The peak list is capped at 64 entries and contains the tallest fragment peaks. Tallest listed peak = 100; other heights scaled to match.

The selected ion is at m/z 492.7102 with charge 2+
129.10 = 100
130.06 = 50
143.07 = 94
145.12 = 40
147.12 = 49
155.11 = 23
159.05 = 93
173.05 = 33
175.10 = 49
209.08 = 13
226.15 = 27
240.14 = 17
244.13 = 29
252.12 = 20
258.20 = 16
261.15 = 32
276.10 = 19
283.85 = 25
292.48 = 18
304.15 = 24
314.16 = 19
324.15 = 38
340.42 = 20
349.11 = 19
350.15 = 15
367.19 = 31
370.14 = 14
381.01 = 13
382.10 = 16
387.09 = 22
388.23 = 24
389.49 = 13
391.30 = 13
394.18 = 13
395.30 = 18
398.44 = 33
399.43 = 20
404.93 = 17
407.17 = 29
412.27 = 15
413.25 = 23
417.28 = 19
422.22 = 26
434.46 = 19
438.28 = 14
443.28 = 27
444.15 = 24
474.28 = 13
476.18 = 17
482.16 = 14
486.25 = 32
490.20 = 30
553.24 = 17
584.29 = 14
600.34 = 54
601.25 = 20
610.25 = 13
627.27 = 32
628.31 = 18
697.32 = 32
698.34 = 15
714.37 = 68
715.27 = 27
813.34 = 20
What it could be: {"ATNNS(+79.97)LER": "99%"}
Mods: phosphorylation on S5
Molecular formula: C35H62N13O18P
Error: -1.5 ppm
Matched intensity: 23%
Bond coverage: 5 of 7
From protein: Ubiquitin carboxyl-terminal hydrolase 5 (Usp5, P56399)
Location: 747-754
Organism: Mus musculus
Assignments: 145.12 [a2], 155.11 [b2-H2O], 173.05 [b2], 175.10 [y1], 304.15 [y2], 417.28 [y3], 486.25 [y4-H3PO4], 584.29 [y4], 600.34 [y5-H3PO4], 601.25 [y5-H3PO4 13C], 714.37 [y6-H3PO4], 715.27 [y6-H3PO4 13C]

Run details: organism=Mus musculus. Mass spectrometer: Orbitrap Fusion Lumos. Fragment m/z values are accurate only to about 0.5.